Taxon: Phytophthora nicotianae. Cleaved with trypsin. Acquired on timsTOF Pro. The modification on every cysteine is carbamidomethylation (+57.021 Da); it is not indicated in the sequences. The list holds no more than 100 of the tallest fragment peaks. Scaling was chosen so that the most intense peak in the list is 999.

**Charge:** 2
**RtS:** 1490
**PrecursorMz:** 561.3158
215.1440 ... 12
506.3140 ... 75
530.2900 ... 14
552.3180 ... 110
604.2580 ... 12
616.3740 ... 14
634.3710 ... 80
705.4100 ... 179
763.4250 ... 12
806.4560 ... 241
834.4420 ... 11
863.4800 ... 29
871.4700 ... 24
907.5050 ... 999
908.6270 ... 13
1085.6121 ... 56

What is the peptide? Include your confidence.
TITTAQFALR
Confidence: 90%

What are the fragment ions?
y4 506.31
y5 +Q 634.37
y6 +A 705.41
y7 +T 806.46
y8 +T 907.51
b8 834.44
precursor-H2O 2+ 552.32

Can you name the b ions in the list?
b8.

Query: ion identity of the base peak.
m/z 907.5050 corresponds to y8, i.e. the last 8 residues (TTAQFALR), charge 1+.

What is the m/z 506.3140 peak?
Ion y4 is the peak at m/z 506.3140: the last 4 residues (FALR), charge 1+.